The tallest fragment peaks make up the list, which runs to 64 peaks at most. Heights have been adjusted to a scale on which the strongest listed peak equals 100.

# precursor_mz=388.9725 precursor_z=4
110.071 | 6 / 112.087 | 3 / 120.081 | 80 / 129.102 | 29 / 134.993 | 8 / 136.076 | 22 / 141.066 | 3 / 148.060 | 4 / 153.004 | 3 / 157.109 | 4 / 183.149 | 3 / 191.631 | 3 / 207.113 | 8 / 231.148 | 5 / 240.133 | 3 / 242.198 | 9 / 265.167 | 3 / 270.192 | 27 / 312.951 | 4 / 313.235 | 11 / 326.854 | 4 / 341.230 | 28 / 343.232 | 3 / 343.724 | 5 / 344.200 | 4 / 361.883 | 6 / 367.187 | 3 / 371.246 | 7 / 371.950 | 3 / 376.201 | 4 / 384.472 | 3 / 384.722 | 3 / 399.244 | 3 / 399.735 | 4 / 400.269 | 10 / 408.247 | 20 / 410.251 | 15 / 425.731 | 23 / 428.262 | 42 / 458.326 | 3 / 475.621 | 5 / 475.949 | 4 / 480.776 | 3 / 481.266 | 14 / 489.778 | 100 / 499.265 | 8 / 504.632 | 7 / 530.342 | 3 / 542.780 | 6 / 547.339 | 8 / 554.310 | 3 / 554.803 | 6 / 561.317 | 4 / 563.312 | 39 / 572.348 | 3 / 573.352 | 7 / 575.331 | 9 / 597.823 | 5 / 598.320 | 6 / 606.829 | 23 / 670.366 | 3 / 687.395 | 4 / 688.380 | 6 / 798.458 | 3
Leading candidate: RLASFYERAGRVK
Assignment confidence: near certain
Molecular formula: C69H113N23O18
Monoisotopic mass: 1551.8634 Da
Explained intensity: 76%
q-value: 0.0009
Protein match: V-type proton ATPase catalytic subunit A (ATP6V1A, P38606)
Residues: 381-393
Taxon: Homo sapiens
Observed mass: 1551.861 Da
Fragment assignments: 530.34 = y5 | 343.72 = y6^2 | 408.25 = y7^2 | 489.78 = y8^2 | 326.85 = y8^3 | 563.31 = y9^2 | 606.83 = y10^2 | 270.19 = b2 | 341.23 = b3 | 428.26 = b4 | 575.33 = b5 | 129.10 = y1-H2O | 798.46 = y7-NH3 | 399.24 = y7-H2O^2 | 399.74 = y7-NH3^2 | 480.78 = y8-H2O^2 | 481.27 = y8-NH3^2 | 554.31 = y9-H2O^2 | 554.80 = y9-NH3^2 | 597.82 = y10-H2O^2 | 598.32 = y10-NH3^2 | 410.25 = b4-H2O | 242.20 = a2 | 313.24 = a3 | 400.27 = a4 | 547.34 = a5 | 384.47 = p-H2O^4 | 112.09 = immonium R-NH3 | 120.08 = immonium F | 136.08 = immonium Y | 384.72 = p-H2O^4+i

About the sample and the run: The study covers Escherichia coli and Homo sapiens. Recorded for this sample: strain: A549; material: cells. The spectra come from peptides that were not subjected to protease digestion. The peptide ions were fragmented by HCD; the mass spectrometer was Orbitrap Exploris 480.